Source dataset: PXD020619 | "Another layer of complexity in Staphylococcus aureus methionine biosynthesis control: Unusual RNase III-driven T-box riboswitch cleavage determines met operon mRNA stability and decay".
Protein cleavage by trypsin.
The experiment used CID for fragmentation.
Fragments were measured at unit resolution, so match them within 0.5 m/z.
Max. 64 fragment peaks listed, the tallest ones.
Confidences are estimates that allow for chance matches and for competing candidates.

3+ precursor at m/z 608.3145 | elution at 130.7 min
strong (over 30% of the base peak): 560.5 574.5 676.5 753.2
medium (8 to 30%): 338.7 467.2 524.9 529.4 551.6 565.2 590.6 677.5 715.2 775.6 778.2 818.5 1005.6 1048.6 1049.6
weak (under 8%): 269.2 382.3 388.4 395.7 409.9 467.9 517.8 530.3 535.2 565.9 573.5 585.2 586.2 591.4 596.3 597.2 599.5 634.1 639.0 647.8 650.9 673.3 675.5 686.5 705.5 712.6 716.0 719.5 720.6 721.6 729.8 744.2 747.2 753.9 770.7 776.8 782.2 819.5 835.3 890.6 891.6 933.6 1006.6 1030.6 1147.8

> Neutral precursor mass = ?
By the relation M = (m/z − 1.00728) × 3, M is 1821.922 Da.

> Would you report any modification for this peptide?
Yes. The peptide carries the following: a heavy SILAC label on K15.

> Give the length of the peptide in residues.
15 residues.

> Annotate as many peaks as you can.
* 382.3 = y3
* 529.4 = y4
* 676.5 = y5
* 338.7 = y5^2+
* 775.6 = y6
* 388.4 = y6^2+
* 890.6 = y7
* 1005.6 = y8
* 719.5 = b6
* 818.5 = b7
* 409.9 = b7^2+
* 933.6 = b8
* 467.2 = b8^2+
* 1048.6 = b9
* 524.9 = b9^2+
* 1147.8 = b10
* 574.5 = b10^2+
* 721.6 = b12^2+
* 778.2 = b13^2+
* 1030.6 = b9-H2O
* 530.3 = y4 13C
* 677.5 = y5 13C
* 819.5 = b7 13C
* 891.6 = y7 13C
* 1006.6 = y8 13C
* 1049.6 = b9 13C

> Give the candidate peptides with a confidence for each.
LSHFSFVDDVFFINK[Label:13C(6)15N(2)]
Reliability: 99%
Alternatives: n/a

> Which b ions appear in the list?
b6, b7, b8, b9, b10, b12 and b13.

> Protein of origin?
Ribulose-5-phosphate reductase (tarJ, A0A0H3K5U9), residues 202 to 216.